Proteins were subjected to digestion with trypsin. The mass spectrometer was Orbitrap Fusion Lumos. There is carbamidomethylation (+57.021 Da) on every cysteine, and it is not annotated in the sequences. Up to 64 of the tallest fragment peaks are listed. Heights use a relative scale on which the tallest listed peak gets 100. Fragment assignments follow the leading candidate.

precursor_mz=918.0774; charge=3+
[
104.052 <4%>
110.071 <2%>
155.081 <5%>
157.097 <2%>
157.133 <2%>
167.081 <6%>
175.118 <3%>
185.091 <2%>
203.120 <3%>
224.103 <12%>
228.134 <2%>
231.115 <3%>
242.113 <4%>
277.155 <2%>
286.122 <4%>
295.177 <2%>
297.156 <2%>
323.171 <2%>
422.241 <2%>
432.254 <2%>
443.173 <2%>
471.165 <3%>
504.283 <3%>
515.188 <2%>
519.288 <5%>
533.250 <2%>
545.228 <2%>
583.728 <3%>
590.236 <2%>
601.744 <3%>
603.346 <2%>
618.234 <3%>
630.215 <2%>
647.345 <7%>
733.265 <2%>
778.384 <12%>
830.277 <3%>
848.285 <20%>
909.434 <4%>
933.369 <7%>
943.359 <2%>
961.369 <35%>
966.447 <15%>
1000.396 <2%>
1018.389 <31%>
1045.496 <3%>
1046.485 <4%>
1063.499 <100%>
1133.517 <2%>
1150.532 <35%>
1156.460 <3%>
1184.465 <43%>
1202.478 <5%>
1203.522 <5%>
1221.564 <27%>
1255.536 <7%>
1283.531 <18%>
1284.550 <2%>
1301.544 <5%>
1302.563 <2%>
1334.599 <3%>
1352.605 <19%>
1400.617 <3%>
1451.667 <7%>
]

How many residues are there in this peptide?
26 amino acid residues.

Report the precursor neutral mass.
Multiplying (m/z − 1.00728) by 3 gives a neutral mass of 2751.210 Da.

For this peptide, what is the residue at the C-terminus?
It is arginine (R).

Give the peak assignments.
mz,ion
175.118,y(1)
432.254,y(4)
519.288,y(5)
647.345,y(6)
778.384,y(7)
909.434,y(8)
966.447,y(9)
1063.499,y(10)
1150.532,y(11)
1221.564,y(12)
1352.605,y(13)
1451.667,y(14)
471.165,b(4)
618.234,b(5)
733.265,b(6)
848.285,b(7)
961.369,b(8)
1018.389,b(9)
1202.478,b(11)
601.744,b(11)++
1301.544,b(12)
1400.617,b(13)
1045.496,y(10)-H2O
1046.485,y(10)-NH3
1133.517,y(11)-NH3
1334.599,y(13)-H2O
830.277,b(7)-H2O
943.359,b(8)-H2O
1184.465,b(11)-H2O
1283.531,b(12)-H2O
590.236,a(5)
933.369,a(8)
155.081,GP internal
157.097,PS-CO internal
167.081,PS-H2O internal
185.091,PS internal
203.120,VM-CO internal
224.103,GPS-H2O internal
231.115,VM internal
242.113,GPS internal
286.122,PGM internal
515.188,DHFD internal
104.052,imm(M)
110.071,imm(H)

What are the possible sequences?
SMDHFDDIGPSVVMASPGMMQSGLSR (confidence 99%)

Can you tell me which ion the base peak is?
Identity of m/z 1063.499: y(10) - the last 10 residues (PGMMQSGLSR), charge 1+.

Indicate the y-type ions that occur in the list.
y1, y4, y5, y6, y7, y8, y9, y10, y11, y12, y13 and y14.